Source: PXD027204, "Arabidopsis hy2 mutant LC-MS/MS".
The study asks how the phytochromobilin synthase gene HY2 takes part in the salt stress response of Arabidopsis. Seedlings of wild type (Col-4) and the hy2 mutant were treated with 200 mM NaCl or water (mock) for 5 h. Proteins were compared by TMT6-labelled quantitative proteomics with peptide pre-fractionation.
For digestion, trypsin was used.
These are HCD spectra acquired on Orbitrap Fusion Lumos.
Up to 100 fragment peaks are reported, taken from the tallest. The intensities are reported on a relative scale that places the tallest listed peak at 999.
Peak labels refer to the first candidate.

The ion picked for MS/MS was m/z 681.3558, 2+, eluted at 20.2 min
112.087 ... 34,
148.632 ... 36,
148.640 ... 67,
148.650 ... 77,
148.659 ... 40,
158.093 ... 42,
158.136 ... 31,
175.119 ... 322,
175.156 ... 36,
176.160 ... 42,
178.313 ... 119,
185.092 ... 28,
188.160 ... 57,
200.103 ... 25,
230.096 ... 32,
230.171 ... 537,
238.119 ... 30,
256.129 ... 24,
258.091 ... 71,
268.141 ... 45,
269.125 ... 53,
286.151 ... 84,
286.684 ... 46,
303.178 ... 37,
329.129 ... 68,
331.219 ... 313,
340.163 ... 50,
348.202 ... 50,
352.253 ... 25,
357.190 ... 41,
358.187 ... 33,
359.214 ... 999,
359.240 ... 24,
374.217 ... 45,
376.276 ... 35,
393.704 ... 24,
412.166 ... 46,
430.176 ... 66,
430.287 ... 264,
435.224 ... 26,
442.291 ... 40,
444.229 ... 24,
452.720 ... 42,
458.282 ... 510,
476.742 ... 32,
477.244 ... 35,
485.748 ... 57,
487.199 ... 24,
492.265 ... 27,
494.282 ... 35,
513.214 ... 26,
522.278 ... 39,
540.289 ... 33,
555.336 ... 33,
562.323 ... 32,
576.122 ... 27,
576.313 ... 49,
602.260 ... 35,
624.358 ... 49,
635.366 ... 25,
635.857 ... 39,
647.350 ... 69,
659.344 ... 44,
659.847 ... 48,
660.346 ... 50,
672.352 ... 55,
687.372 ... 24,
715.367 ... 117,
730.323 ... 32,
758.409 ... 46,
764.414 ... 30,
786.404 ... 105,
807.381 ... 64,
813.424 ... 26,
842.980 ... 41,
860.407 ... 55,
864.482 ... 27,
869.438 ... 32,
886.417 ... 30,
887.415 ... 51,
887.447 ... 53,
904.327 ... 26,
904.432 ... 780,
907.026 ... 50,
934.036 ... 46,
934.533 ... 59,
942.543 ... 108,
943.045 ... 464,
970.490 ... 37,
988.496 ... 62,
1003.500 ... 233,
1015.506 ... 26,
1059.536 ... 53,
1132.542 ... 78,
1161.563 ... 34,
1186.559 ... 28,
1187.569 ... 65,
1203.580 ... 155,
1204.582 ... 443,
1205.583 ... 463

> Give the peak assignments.
immonium R-NH3	112.087
y1-NH3+	158.093
y1+	175.119
int. AQ	200.103
int. PC[Carbamidomethyl]-CO	230.096
intact tag	230.171
int. PC[Carbamidomethyl]	258.091
y2-NH3+	286.151
y2+	303.178
int. PC[Carbamidomethyl]A	329.129
a1+	331.219
y3-NH3+	357.190
b1+	359.214
y3+	374.217
int. PC[Carbamidomethyl]AT	430.176
a2+	430.287
y8++	452.720
b2+	458.282
b3+	555.336
y5+	576.313
int. PC[Carbamidomethyl]ATTA	602.260
y6+	647.350
p-H2O++	672.352
a4+	687.372
b4+	715.367
a5+	758.409
b5+	786.404
y7+	807.381
b6-H2O+	869.438
y8-H2O+	886.417
b6+	887.447
y8+	904.432
b7-H2O+	970.490
b7+	988.496
y9+	1003.500
b8+	1059.536

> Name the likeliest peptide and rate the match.
[TMT6plex]-EVPC[Carbamidomethyl]ATTAQR
Assignment confidence: 0.99
Close rivals: none found